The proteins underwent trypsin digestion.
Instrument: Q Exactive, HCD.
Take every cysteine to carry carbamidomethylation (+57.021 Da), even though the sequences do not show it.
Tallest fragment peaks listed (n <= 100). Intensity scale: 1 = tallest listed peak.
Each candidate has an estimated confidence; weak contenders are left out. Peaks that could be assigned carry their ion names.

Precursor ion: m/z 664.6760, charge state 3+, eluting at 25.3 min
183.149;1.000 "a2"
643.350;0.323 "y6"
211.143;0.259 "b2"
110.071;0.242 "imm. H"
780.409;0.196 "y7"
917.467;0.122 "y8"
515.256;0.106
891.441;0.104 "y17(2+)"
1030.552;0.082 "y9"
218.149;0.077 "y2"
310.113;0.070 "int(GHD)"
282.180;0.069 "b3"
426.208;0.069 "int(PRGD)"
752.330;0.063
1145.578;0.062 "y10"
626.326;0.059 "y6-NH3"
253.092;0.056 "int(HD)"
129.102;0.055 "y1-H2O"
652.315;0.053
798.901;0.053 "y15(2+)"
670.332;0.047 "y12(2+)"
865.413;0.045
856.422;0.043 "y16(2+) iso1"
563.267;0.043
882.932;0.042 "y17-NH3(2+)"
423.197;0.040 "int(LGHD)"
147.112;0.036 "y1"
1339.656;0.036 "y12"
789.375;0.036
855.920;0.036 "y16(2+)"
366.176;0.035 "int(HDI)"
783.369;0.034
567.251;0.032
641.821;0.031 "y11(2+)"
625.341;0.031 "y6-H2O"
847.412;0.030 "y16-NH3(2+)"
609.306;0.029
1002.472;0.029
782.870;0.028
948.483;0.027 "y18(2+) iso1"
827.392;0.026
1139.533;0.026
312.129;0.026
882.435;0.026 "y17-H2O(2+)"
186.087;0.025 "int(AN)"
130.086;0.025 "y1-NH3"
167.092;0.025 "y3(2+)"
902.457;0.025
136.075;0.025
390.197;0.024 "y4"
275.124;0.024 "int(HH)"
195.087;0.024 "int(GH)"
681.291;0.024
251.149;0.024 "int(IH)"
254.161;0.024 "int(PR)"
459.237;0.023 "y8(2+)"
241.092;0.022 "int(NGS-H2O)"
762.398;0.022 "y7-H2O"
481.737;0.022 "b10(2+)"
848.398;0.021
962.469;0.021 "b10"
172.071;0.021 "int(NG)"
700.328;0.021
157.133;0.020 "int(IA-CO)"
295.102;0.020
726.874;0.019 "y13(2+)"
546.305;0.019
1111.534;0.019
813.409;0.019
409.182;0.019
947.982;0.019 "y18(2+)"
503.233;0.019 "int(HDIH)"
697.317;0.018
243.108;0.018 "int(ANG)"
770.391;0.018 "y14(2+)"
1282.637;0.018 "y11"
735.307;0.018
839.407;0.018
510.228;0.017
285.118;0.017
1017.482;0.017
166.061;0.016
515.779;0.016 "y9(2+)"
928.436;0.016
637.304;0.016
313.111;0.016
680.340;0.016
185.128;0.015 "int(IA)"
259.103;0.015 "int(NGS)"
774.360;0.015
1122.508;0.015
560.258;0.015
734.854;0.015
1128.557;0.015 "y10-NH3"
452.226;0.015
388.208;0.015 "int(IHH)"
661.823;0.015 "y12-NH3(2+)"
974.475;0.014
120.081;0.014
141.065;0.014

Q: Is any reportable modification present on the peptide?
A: No, none to report.

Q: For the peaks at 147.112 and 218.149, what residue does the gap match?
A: Delta = 71.037; match: alanine (A) (residue mass 71.037).

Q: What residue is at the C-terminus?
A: It is lysine (K).

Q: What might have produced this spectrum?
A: PIANGSLGHDIHHPRGDAK - 99%

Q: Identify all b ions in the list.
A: b2, b3 and b10.

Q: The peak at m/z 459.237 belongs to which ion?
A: The peak at m/z 459.237 is assigned to y8(2+), which represents the last 8 residues (HHPRGDAK), charge 2+.

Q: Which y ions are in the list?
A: y1, y2, y3, y4, y6, y7, y8, y9, y10, y11, y12, y13, y14, y15, y16, y17 and y18.

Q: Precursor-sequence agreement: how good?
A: The calculated m/z is 664.6768, so the error is -1.2 ppm.